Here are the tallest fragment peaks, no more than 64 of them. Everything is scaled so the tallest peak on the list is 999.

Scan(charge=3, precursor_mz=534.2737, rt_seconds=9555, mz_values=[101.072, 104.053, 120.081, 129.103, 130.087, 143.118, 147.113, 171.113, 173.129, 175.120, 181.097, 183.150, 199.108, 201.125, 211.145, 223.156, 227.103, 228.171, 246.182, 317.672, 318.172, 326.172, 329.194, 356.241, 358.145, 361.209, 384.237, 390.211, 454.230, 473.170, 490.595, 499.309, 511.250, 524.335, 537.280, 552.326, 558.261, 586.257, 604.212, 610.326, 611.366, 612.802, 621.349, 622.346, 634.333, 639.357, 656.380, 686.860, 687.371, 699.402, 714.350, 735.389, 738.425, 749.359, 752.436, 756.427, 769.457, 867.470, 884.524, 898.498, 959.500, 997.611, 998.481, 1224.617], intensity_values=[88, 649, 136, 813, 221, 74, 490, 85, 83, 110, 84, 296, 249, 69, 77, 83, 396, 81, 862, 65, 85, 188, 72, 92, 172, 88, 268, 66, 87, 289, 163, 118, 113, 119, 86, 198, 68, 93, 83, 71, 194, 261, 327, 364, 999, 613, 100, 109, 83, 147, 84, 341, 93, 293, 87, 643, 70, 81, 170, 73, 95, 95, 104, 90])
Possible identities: {"MPEMDLKGPQLDVK": "very strong"}
Modifications: none
Measured neutral mass: 1599.799 Da
Residues whose order the peaks leave open: M4-D5, P9-L11
Interpreted peaks:
| m/z | ion |
|---|---|
| 101.07 | imm(Q) |
| 104.05 | imm(M) |
| 129.10 | y1-H2O |
| 130.09 | y1-NH3 |
| 147.11 | y1 |
| 228.17 | y2-H2O |
| 246.18 | y2 |
| 358.15 | b3 |
| 361.21 | y3 |
| 454.23 | int(PQLD) |
| 473.17 | int(PEMD) |
| 490.60 | y13^3 |
| 499.31 | y9^2 |
| 586.26 | int(PEMDL) |
| 604.21 | b5 |
| 622.35 | y11^2 |
| 686.86 | y12^2 |
| 699.40 | y6 |
| 714.35 | int(PEMDLK) |
| 735.39 | y13^2 |
| 738.43 | y7-H2O |
| 756.43 | y7 |
| 884.52 | y8 |
| 997.61 | y9 |

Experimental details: Species sampled: Homo sapiens. Experimental condition: material: cell line; strain: PEO1. Proteins were subjected to digestion with trypsin. Tandem mass spectra were obtained by HCD.